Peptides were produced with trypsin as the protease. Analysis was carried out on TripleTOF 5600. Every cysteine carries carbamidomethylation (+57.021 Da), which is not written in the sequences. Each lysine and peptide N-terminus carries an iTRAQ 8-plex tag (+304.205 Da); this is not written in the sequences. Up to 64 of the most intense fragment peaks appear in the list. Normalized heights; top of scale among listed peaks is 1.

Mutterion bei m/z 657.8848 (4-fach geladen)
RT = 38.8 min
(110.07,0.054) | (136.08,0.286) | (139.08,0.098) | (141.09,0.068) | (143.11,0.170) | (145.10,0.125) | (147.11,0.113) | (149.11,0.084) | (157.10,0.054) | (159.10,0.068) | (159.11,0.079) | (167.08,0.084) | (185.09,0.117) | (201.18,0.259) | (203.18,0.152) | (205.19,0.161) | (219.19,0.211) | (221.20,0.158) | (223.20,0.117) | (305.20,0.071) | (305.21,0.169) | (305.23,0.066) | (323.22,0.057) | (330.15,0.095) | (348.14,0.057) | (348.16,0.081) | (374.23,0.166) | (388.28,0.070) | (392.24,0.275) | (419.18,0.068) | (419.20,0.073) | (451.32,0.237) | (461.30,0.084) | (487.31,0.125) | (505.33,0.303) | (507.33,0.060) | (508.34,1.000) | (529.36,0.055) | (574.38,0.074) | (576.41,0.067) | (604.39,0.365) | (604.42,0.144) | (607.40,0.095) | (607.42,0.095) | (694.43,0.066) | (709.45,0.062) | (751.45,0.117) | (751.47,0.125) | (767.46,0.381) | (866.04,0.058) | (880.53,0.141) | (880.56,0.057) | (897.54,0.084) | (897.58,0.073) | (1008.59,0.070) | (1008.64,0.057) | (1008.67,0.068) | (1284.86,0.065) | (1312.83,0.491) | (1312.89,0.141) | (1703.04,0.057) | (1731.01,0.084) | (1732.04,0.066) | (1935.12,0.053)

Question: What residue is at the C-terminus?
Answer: Lysine, symbol K.

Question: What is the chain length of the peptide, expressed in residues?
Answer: Peptide length = 16 residues.

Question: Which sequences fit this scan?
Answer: SIVYLKPSYAFGSVGK
Confidence: probable

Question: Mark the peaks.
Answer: Imm-Y 136.08, internal VG 157.10, internal PS 185.09, cleaved tag 305.21, b1 392.24, y1 451.32, b2-H2O 487.31, b2 505.33, y2 508.34, a3 576.41, b3 604.39, y3 607.42, internal YLK 709.45, y5 751.47, b4 767.46, b5 880.53, b6 1312.83, b10 1731.01, b12 1935.12

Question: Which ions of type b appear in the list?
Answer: b1, b2, b3, b4, b5, b6, b10 and b12.

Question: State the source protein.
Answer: peptidylprolyl isomerase (FKBP4, A0ABI7Z705), residues 217 to 232.